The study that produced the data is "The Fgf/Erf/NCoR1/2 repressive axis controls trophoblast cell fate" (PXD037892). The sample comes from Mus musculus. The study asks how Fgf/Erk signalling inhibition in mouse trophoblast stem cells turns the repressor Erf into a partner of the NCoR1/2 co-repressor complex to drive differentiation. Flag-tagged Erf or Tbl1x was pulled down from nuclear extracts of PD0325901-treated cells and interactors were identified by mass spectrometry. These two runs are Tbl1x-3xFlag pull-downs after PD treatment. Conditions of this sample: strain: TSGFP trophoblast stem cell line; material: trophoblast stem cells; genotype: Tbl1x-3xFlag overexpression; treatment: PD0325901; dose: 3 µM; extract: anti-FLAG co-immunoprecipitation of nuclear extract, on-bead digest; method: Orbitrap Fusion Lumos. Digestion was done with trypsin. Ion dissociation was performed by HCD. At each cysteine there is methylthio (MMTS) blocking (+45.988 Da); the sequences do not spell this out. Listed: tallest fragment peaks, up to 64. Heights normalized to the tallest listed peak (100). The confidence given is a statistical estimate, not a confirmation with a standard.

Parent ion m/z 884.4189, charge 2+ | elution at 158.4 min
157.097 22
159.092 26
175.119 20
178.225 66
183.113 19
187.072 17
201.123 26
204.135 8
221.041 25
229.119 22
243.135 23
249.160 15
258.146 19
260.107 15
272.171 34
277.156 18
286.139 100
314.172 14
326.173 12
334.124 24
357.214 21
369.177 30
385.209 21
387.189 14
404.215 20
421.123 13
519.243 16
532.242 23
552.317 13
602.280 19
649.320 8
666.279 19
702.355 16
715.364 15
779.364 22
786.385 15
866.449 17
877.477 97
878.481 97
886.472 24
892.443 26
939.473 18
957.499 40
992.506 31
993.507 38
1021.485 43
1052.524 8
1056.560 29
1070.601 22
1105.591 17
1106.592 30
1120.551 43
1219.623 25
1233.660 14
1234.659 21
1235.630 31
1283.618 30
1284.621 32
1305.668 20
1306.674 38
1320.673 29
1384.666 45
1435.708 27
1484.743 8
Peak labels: y1 at 175.12 | y4 at 552.32 | y7 at 877.48 | y8 at 992.51 | y9 at 1105.59 | y11 at 1305.67 | b2 at 221.04 | b3 at 334.12 | y7 iso1 at 878.48 | y8 iso1 at 993.51
Hits:
1. CAIEAELDPVEYTLR (0.90)
PTMs: only the fixed ones | Elemental formula: C76H122N18O26S2 | Calculated monoisotopic mass: 1766.8219 Da | Error: +0.8 ppm | Cleavages seen: 8 of 14 | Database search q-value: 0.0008 | Measured neutral mass: 1766.823 Da | Order not shown by the fragments: C1-A2, A5-E6, P9-E11, Y12-L14